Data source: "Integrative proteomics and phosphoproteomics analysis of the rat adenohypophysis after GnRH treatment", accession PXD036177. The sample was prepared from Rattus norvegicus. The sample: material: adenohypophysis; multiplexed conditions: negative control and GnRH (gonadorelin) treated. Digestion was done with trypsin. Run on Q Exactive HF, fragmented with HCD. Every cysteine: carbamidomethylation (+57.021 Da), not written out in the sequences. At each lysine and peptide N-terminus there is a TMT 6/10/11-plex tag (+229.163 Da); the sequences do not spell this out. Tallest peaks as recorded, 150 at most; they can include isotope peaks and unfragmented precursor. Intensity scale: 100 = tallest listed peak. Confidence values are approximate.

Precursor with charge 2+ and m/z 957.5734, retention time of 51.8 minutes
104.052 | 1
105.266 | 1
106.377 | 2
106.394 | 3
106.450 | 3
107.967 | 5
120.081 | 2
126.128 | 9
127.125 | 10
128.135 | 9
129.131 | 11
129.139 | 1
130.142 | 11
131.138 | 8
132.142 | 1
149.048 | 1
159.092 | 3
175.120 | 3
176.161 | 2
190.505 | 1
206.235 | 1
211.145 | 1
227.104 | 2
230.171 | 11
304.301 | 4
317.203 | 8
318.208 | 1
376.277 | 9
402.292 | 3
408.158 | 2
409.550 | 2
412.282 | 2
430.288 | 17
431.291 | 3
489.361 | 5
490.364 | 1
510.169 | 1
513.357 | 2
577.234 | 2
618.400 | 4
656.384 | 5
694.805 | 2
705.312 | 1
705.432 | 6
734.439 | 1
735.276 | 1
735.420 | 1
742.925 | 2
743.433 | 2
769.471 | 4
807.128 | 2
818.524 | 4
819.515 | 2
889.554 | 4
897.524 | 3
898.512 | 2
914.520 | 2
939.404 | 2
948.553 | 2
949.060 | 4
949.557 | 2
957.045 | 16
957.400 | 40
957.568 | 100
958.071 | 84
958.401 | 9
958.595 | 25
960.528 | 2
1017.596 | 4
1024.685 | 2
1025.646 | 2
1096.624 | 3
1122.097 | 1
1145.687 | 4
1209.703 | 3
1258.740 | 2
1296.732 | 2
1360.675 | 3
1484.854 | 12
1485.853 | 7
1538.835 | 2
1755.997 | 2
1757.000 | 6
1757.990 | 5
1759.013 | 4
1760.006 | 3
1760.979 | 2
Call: SLPELQQALSELK
Certainty: near certain, 99%
Molecular formula: C80[13C]8H150N18[15N]2O26; Mass error: +4.3 ppm; Share of listed intensity explained: 68%; Bonds covered: 11 of 12; Protein match: NAD(+) hydrolase SARM1 (Sarm1, D3ZUM2); Residues: 68-80; Neutral mass: 1913.132 Da; Residues the ladder does not order: P3-E4
Fragment assignments:
| m/z | ion |
|---|---|
| 126.128 | reporter ion |
| 127.125 | reporter ion |
| 128.135 | reporter ion |
| 129.131 | reporter ion |
| 129.139 | reporter ion |
| 130.142 | reporter ion |
| 131.138 | reporter ion |
| 132.142 | reporter ion iso1 |
| 211.145 | LP internal |
| 227.104 | PE internal |
| 230.171 | cleaved tag |
| 317.203 | b1+ |
| 318.208 | b1+ iso1 |
| 376.277 | y1+ |
| 402.292 | a2+ |
| 412.282 | b2-H2O+ |
| 430.288 | b2+ |
| 431.291 | b2+ iso1 |
| 489.361 | y2+ |
| 490.364 | y2+ iso1 |
| 618.400 | y3+ |
| 656.384 | b4+ |
| 705.432 | y4+ |
| 742.925 | y11++ |
| 743.433 | y11++ iso1 |
| 769.471 | b5+ |
| 818.524 | y5+ |
| 889.554 | y6+ |
| 897.524 | b6+ |
| 948.553 | p-H2O++ |
| 949.060 | p-NH3++ |
| 949.557 | p-NH3++ iso1 |
| 957.568 | p++ |
| 958.071 | p++ iso1 |
| 1017.596 | y7+ |
| 1096.624 | b8+ |
| 1145.687 | y8+ |
| 1209.703 | b9+ |
| 1258.740 | y9+ |
| 1296.732 | b10+ |
| 1484.854 | y11+ |
| 1485.853 | y11+ iso1 |
| 1538.835 | b12+ |